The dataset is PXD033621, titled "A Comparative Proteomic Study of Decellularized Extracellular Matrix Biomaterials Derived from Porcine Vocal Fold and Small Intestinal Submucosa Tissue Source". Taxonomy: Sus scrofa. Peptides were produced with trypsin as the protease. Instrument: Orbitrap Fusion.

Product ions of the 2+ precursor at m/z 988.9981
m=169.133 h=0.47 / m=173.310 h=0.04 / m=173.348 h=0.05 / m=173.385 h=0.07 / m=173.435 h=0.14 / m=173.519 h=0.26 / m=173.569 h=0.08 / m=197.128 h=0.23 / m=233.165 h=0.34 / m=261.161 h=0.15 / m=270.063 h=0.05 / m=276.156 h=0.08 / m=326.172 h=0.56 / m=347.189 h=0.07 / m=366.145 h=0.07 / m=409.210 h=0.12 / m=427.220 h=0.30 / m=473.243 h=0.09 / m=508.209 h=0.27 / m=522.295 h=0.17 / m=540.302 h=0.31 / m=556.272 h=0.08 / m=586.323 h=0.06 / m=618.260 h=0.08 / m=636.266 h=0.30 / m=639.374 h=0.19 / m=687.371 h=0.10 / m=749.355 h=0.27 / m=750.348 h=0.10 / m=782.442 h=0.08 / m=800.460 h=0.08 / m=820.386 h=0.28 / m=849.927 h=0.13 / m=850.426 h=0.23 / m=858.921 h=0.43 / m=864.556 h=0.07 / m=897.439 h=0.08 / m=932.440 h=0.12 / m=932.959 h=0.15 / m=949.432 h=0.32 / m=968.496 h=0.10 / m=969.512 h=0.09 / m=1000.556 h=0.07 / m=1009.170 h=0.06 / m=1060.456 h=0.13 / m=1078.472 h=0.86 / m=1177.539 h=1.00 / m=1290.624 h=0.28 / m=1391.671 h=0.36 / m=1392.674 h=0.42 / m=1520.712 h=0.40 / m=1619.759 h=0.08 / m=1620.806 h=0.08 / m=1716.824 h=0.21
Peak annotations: 276.156 (y2 +EK), 347.189 (y3 +A), 508.209 (y4 +C(cm)), 636.266 (y5 +Q), 749.355 (y6 +I), 820.386 (y7 +A), 949.432 (y8 +E), 1078.472 (y9 +E), 1177.539 (y10 +V), 1290.624 (y11 +L), 1391.671 (y12 +T), 1520.712 (y13 +E), 1716.824 (y15 +PV), 858.921 (y15^2), 261.161 (b2 +IF), 586.323 (b5 +PVE), 687.371 (b6 +T), 800.460 (b7 +L), 618.260 (y5-H2O), 1060.456 (y9-H2O), 849.927 (y15-H2O^2), 782.442 (b7-H2O), 233.165 (a2), 169.133 (PV-CO internal), 197.128 (PV internal), 326.172 (PVE internal), 427.220 (PVET internal), 540.302 (PVETL internal), 639.374 (PVETLV internal), 850.426 (y15-H2O^2 iso1), 1392.674 (y12 iso1)
Top hit: IFPVETLVEEAIQC(cm)AEK (prob. 0.99)
Elemental formula: C88H141N19O30S | Precursor mass error: +0.2 ppm | Intensity explained: 80% | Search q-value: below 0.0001 | Precursor neutral mass: 1975.982 Da